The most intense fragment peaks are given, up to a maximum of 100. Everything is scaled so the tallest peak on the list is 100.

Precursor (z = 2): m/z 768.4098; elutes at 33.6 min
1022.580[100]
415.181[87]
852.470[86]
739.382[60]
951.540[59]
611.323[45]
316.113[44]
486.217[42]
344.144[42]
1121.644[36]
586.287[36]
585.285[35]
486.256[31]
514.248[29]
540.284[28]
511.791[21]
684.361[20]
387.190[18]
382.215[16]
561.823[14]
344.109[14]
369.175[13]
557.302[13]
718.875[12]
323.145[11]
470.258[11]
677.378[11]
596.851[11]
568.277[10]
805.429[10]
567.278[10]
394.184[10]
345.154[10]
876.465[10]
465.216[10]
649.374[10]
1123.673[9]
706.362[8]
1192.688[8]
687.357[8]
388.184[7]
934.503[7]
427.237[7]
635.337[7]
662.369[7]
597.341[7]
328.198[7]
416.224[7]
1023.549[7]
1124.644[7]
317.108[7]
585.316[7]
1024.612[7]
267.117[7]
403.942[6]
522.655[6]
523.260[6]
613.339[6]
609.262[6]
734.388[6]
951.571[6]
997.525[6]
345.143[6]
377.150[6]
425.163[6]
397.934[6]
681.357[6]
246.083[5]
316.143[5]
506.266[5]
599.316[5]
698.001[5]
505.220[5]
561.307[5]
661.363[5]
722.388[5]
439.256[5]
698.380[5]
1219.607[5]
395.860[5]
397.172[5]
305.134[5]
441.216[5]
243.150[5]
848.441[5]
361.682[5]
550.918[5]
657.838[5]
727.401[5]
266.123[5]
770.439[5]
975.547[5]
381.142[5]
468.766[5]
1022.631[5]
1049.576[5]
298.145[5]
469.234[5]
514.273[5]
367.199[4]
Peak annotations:
| m/z | ion |
|---|---|
| 540.284 | y4 |
| 611.323 | y5 |
| 739.382 | y6 |
| 852.470 | y7 |
| 951.540 | y8 |
| 1022.580 | y9 |
| 511.791 | y9 2+ |
| 1121.644 | y10 |
| 1192.688 | y11 |
| 596.851 | y11 2+ |
| 661.363 | y12 2+ |
| 718.875 | y13 2+ |
| 344.144 | b3 |
| 415.181 | b4 |
| 514.248 | b5 |
| 585.285 | b6 |
| 684.361 | b7 |
| 328.198 | y3-H2O |
| 523.260 | y4-NH3 |
| 934.503 | y8-NH3 |
| 397.172 | b4-H2O |
| 567.278 | b6-H2O |
| 387.190 | a4 |
| 486.256 | a5 |
| 266.123 | internal-AH[Carbamidomethyl] |
| 316.113 | internal-DEA |
| 323.145 | internal-H[Carbamidomethyl]Q |
| 394.184 | internal-QAH[Carbamidomethyl] |
| 465.216 | internal-AH[Carbamidomethyl]QA |
Candidate: VDEAVAVLQAH[Carbamidomethyl]QAK (75%); alternatively anything else (25%)
Observed mass: 1534.805 Da

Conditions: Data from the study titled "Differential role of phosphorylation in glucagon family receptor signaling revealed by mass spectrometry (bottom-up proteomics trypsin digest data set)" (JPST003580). The sample originates from Homo sapiens. Recorded for this sample: strain: FreeStyle 293-F; material: cells; treatment: biotinylated GCGR agonist; dose: 1 µM; time: 10 min. Digest: trypsin.